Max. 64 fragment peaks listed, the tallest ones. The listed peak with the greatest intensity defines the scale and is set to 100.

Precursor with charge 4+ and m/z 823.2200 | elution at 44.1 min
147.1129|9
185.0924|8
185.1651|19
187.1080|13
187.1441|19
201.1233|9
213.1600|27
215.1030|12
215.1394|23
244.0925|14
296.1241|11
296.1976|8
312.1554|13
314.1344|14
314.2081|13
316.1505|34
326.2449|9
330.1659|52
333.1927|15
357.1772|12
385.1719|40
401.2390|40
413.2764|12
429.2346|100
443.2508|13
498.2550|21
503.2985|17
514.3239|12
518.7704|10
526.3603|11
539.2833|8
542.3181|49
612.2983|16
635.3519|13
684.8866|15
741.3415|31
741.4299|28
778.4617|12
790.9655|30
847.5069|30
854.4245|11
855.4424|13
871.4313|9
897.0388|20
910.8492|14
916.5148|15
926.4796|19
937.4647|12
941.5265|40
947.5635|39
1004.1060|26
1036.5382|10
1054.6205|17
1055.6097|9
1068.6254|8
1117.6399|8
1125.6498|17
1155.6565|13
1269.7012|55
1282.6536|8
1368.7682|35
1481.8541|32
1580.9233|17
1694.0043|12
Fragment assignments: {"147.1129": "y1 +K", "333.1927": "y2 +W", "503.2985": "y4 +GL", "778.4617": "y6 +FK", "941.5265": "y7 +Y", "1155.6565": "y9 +TI", "1269.7012": "y10 +N", "635.3519": "y10(2+)", "1368.7682": "y11 +V", "684.8866": "y11(2+)", "1481.8541": "y12 +L", "741.4299": "y12(2+)", "1580.9233": "y13 +V", "790.9655": "y13(2+)", "1694.0043": "y14 +L", "847.5069": "y14(2+)", "897.0388": "y15(2+) +V", "947.5635": "y16(2+) +T", "1004.1060": "y17(2+) +L", "1068.6254": "y18(2+) +E", "1125.6498": "y19(2+) +N", "916.5148": "y24(3+)", "215.1394": "b2 +IT", "330.1659": "b3 +D", "429.2346": "b4 +V", "542.3181": "b5 +I", "855.4424": "b8 +PSE", "926.4796": "b9 +A", "1282.6536": "b12 +INE", "312.1554": "b3-H2O", "187.1441": "a2", "401.2390": "a4", "514.3239": "a5", "185.0924": "int PS", "185.1651": "int VI-CO", "187.1080": "int DV-CO", "201.1233": "int TV", "213.1600": "int VI", "215.1030": "int DV", "244.0925": "int NE", "296.1241": "int PSE-H2O", "296.1976": "int LTV-H2O", "314.1344": "int PSE", "314.2081": "int LTV", "316.1505": "int TDV", "326.2449": "int LVL", "357.1772": "int INE", "385.1719": "int PSEA", "413.2764": "int TVLV", "443.2508": "int ELTV", "498.2550": "int PSEAI", "612.2983": "int PSEAIN"}
Top candidate: ITDVIPSEAINELTVLVLVNTIYFKGLWK as its M+1 isotope
ID confidence: 90%
Also possible: none in contention
PTMs: none
Elemental formula: C156H250N34O43
Calculated mass: 3287.8421 Da
Residues the ladder does not order: I1-T2, P6-E8, T21-I22, F24-K25, G26-L27

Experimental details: The analysed material came from Homo sapiens. Experimental condition: material: blood plasma; clinical group: obesity; extract: undepleted plasma digest. Proteins were subjected to digestion with trypsin. Ions fragmented via HCD.